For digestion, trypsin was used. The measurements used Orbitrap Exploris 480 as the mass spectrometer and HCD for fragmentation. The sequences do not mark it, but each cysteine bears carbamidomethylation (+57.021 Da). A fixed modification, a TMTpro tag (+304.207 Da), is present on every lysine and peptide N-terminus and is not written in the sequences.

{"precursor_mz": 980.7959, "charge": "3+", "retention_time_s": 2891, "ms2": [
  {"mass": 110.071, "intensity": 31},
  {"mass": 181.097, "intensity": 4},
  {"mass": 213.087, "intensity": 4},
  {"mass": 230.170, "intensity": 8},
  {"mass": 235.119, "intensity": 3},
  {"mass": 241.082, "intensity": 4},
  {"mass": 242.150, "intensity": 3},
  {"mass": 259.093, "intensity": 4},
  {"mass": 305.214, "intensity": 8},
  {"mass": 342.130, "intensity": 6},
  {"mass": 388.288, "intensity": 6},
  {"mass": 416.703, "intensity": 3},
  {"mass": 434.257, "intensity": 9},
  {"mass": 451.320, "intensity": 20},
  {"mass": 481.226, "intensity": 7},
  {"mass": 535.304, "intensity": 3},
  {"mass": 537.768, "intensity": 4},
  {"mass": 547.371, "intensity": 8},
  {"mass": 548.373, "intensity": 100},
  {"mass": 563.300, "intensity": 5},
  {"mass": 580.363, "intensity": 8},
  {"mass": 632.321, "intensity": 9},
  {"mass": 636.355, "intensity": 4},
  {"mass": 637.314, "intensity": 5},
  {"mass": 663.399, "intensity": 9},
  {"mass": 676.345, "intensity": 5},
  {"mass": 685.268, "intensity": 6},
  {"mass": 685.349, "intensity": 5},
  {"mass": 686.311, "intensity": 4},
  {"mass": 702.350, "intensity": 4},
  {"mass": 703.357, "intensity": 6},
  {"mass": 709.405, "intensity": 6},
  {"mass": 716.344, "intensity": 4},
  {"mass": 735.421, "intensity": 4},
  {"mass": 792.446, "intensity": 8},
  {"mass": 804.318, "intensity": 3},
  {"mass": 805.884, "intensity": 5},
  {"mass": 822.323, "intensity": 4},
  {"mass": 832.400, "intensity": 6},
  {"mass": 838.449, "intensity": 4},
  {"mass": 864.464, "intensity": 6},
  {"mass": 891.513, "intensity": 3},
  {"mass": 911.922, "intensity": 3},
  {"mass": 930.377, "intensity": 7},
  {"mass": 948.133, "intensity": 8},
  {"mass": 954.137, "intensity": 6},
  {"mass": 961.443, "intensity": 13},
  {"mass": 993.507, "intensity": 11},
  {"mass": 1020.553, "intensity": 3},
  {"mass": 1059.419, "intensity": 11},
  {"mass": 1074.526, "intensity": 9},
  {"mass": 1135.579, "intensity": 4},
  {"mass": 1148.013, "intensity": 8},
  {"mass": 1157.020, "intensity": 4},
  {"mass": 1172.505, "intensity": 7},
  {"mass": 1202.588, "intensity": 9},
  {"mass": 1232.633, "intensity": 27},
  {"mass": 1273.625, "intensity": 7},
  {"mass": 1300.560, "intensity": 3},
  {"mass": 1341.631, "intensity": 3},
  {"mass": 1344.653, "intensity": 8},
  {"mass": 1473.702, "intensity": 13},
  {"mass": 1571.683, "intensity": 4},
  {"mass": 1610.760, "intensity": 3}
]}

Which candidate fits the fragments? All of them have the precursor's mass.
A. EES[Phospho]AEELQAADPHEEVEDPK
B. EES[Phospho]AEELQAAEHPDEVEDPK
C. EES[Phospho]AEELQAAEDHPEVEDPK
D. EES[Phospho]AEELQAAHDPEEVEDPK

Choice B (EES[Phospho]AEELQAAEHPDEVEDPK). The counts of b and y ions that match are 12 for A, 16 for B, 14 for C and 12 for D.

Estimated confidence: firm, 99%
What each peak is: 110.071 is H immonium, 213.087 is internal PD, 235.119 is internal HP, 241.082 is internal EE-H2O, 242.150 is internal LQ, 259.093 is internal EE, 305.214 is tag ion, 342.130 is internal PDE, 434.257 is b1, 451.320 is y1, 535.304 is a2, 548.373 is y2, 563.300 is b2, 632.321 is b3-H3PO4, 663.399 is y3, 676.345 is y9-H2O++, 685.268 is internal PDEVED, 685.349 is y9++, 703.357 is b4-H3PO4, 792.446 is y4, 805.884 is b12-H3PO4++, 832.400 is b5-H3PO4, 891.513 is y5, 911.922 is b14-H3PO4++, 930.377 is b5, 948.133 is precursor-H3PO4+++, 961.443 is b6-H3PO4, 1020.553 is y6, 1059.419 is b6, 1074.526 is b7-H3PO4, 1135.579 is y7, 1148.013 is b18-H3PO4++, 1172.505 is b7, 1202.588 is b8-H3PO4, 1232.633 is y8, 1273.625 is b9-H3PO4, 1300.560 is b8, 1344.653 is b10-H3PO4, 1473.702 is b11-H3PO4, 1571.683 is b11, 1610.760 is b12-H3PO4